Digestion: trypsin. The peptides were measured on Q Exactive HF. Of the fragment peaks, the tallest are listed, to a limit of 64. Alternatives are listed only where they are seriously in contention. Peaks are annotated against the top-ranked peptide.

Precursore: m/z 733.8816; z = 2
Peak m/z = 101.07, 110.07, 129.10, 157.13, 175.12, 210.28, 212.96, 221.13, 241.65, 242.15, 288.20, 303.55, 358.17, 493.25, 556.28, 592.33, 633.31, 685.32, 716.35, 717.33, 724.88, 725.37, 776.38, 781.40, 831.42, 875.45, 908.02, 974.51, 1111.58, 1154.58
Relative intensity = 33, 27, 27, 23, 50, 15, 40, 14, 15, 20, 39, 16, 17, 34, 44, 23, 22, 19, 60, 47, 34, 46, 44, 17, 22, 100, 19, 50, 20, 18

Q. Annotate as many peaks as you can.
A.
175.12 → y1+ +R
288.20 → y2+ +L
776.38 → y6+
875.45 → y7+ +V
974.51 → y8+ +V
1111.58 → y9+ +H
556.28 → y9++
242.15 → b3+ +LGA
493.25 → b5+ +NH
592.33 → b6+ +V
724.88 → precursor-H2O++
725.37 → precursor-NH3++
110.07 → Imm-H

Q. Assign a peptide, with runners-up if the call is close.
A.
#1 LGANHVVTEEELR [confident]

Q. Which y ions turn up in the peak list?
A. y1, y2, y6, y7, y8 and y9.

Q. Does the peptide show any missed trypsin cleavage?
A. No missed sites.

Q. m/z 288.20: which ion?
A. Ion y2+ is the peak at m/z 288.20: the last 2 residues (LR), charge 1+.